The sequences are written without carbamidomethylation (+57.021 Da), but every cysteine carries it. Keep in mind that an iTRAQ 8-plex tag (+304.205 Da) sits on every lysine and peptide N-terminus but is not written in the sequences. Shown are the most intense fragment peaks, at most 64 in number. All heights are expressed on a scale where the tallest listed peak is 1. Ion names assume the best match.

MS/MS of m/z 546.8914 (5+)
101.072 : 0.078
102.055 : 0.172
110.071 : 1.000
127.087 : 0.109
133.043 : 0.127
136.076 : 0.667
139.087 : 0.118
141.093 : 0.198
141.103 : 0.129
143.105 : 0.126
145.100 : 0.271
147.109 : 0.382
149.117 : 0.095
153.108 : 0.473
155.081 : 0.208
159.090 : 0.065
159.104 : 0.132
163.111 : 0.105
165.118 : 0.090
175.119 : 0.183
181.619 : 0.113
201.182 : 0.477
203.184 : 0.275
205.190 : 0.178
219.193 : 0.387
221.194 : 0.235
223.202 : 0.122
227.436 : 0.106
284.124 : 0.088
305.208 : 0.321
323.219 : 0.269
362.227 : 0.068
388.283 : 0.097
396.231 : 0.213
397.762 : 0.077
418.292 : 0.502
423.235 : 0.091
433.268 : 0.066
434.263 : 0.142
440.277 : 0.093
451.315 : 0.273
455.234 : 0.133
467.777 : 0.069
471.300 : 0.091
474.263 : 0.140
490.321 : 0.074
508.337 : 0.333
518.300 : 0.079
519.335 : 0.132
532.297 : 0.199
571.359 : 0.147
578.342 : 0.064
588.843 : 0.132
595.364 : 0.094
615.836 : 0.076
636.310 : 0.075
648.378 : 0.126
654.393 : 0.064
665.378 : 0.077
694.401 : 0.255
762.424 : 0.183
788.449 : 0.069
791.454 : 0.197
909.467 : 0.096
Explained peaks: 451.315: y1 +K; 508.337: y2 +G; 694.401: y4 +GE; 791.454: y5 +P; 396.231: y5++; 418.292: b1 +I; 519.335: b2 +T; 648.378: b3 +E; 762.424: b4 +N; 909.467: b5 +M[+15.9949]; 284.124: PGE internal; 102.055: immonium E; 133.043: immonium C(cam); 136.076: immonium Y; 305.208: tag ion
Top candidate: ITENM[+15.9949]FCAGYKPGEGK (confidence 99%)
Chemical formula: C99[13C]21H192N29[15N]3O35S2
Mass error: -2.9 ppm
Intensity explained: 31%
Bonds covered: 9 of 15
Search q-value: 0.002
Source protein: Prothrombin (F2, A0A452FX21)
Position in protein: 545-560
Protein's organism: Capra hircus
Residues the ladder does not order: F6-K11, G13-E14

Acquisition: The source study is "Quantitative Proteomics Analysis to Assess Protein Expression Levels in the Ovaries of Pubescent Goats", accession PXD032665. Taxon: Capra hircus. Recorded for this sample: strain: Anhui white goat; material: ovary; itraq mix: prepubertal and pubertal ovaries. Enzyme used for proteolysis: trypsin. Measurements were performed with Q Exactive HF as the instrument.